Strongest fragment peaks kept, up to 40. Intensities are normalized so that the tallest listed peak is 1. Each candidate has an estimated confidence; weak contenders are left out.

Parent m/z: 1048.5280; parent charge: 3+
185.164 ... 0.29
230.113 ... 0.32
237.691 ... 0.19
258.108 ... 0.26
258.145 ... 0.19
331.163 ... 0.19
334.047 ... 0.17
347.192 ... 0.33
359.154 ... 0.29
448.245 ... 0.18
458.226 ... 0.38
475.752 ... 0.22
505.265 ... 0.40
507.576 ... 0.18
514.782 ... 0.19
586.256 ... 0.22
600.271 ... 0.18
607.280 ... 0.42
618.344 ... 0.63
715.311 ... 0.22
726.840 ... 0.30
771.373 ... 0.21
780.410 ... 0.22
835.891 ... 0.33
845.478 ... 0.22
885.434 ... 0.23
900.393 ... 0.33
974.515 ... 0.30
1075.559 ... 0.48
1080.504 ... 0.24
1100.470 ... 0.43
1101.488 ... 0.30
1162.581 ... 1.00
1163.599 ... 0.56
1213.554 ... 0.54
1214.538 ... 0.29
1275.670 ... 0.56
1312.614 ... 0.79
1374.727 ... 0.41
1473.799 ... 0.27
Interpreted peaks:
347.192,y3 +AEK
448.245,y4 +T
505.265,y5 +G
618.344,y6 +L
845.478,y8 +QV
974.515,y9 +E
1075.559,y10 +T
1162.581,y11 +S
1275.670,y12 +I
1374.727,y13 +V
1473.799,y14 +V
600.271,b5
715.311,b6 +D
900.393,b8 +GQ
1100.470,b10 +AE
1213.554,b11 +L
607.280,b11++
1312.614,b12 +V
771.373,b15++ +TGA
835.891,b16++ +E
885.434,b17++ +V
258.145,y2-H2O
726.840,b14-H2O++
230.113,internal-TGA
258.108,internal-EQ
458.226,internal-TEQV
Ranked matches:
1. THDFVDGQAELVTGAEVVISTEQVLGTAEK (about even)
2. THDFVDGQAELVTGAEVVLSTEQVLGTAEK (about even)
The sequence fits with Ile and with Leu.
Observed mass: 3142.562 Da

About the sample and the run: Protease used: trypsin. Acquisition: HCD on Q Exactive HF.